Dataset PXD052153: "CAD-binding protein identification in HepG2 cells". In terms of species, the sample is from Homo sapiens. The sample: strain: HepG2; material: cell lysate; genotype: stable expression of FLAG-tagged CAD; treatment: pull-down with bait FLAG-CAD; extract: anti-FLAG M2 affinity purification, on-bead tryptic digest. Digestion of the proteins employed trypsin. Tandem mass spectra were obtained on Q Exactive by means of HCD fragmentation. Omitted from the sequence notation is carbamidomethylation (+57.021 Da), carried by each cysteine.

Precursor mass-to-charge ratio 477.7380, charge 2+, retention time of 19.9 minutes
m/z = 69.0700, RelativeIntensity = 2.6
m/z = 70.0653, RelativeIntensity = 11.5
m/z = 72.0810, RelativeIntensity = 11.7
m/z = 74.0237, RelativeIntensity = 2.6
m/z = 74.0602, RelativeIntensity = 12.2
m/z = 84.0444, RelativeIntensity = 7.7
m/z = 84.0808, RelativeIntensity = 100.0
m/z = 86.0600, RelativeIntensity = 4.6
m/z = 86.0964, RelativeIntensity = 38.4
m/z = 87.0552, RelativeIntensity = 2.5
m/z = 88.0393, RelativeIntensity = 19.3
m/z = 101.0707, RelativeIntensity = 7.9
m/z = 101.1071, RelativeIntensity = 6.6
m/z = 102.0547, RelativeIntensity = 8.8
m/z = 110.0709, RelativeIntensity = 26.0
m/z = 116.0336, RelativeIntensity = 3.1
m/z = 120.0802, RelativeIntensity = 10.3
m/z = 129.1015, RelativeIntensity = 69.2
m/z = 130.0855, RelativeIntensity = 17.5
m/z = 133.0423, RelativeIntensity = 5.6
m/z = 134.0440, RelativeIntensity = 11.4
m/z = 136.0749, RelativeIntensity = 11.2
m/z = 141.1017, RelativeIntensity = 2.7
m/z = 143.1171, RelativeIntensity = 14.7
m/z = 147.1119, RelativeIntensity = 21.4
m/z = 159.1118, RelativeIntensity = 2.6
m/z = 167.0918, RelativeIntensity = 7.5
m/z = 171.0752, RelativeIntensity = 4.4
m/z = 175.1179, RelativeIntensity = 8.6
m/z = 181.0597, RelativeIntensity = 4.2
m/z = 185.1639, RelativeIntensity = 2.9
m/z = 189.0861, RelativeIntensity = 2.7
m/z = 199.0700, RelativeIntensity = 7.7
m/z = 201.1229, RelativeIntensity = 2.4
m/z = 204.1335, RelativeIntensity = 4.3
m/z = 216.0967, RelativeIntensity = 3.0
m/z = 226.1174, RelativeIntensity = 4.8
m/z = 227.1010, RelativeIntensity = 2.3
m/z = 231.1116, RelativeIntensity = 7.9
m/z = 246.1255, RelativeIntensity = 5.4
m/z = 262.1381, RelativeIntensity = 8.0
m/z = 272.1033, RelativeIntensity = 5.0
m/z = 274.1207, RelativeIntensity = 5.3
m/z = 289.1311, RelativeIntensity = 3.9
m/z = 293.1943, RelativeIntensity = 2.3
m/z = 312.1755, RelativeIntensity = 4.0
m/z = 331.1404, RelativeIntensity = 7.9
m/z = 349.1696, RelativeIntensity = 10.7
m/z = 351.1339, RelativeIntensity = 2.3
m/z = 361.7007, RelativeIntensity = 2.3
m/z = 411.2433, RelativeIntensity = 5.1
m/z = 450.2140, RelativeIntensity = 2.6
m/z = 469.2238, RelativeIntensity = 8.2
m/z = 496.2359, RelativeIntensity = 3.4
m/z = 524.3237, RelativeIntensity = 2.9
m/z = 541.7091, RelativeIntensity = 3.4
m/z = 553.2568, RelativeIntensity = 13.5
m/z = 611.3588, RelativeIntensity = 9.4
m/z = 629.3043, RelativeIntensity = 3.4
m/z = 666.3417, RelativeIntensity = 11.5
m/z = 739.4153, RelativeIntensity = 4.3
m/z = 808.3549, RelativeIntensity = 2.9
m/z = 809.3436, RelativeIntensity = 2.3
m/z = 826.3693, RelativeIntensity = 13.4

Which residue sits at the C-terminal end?
Lysine [K].

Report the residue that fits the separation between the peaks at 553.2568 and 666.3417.
The observed gap, 113.0849, agrees with the residue mass of leucine or isoleucine (L/I), 113.0841.

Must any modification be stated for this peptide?
No reportable modification.

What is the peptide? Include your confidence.
KCLGFSDK (prob. 0.99)

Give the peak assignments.
- y1, 147.1119
- y2, 262.1381
- y3, 349.1696
- y4, 496.2359
- y5, 553.2568
- y6, 666.3417
- y7, 826.3693
- b2, 289.1311
- b7, 808.3549
- y1-H2O, 129.1015
- y1-NH3, 130.0855
- y7-NH3, 809.3436
- b2-NH3, 272.1033
- a1, 101.1071
- p-NH3++, 469.2238
- int. CLG, 331.1404
- immonium K-NH3, 84.0808
- immonium L/I, 86.0964
- immonium D, 88.0393
- immonium F, 120.0802
- immonium C(cam), 133.0423